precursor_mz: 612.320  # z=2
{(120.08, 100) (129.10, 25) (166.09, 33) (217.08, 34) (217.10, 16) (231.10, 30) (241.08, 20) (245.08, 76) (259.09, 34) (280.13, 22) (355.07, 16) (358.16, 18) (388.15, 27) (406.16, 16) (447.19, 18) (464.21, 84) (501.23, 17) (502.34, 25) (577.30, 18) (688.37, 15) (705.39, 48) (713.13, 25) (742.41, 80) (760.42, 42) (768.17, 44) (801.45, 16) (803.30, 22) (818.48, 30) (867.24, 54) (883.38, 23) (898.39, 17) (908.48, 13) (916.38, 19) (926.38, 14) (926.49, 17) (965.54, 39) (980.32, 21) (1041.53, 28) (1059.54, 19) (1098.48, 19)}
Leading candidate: EEFLKIPSNF (0.99)
Formula: C58H86N12O17
Calculated mass: 1222.6234 Da
Backbone bonds with an ion: 7 of 9
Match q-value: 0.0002
Protein match: Tyrosine-protein phosphatase non-receptor type 7 (PTPN7, P35236)
Organism: Homo sapiens
Precursor neutral mass: 1222.625 Da
Marked peaks:
Imm-F: 120.08
y1: 166.09
a2: 231.10
b2-18: 241.08
b2: 259.09
y2: 280.13
b3-18: 388.15
b3: 406.16
y4-17: 447.19
y4: 464.21
b4-18: 501.23
int FLKI: 502.34
y5: 577.30
y6-17: 688.37
y6: 705.39
b6-18: 742.41
b6: 760.42
y7-17: 801.45
y7: 818.48
b8-18: 926.49
y8: 965.54
b9-17: 1041.53

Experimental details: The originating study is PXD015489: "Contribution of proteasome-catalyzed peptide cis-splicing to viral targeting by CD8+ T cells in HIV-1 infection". Organism: Homo sapiens. Sample details: strain: C8166; material: T cell line cells; treatment: uninfected; extract: HLA class I-bound peptides (W6/32 immunoprecipitation). No protease step here; the peptides were measured undigested. These spectra were measured on Orbitrap Fusion Lumos.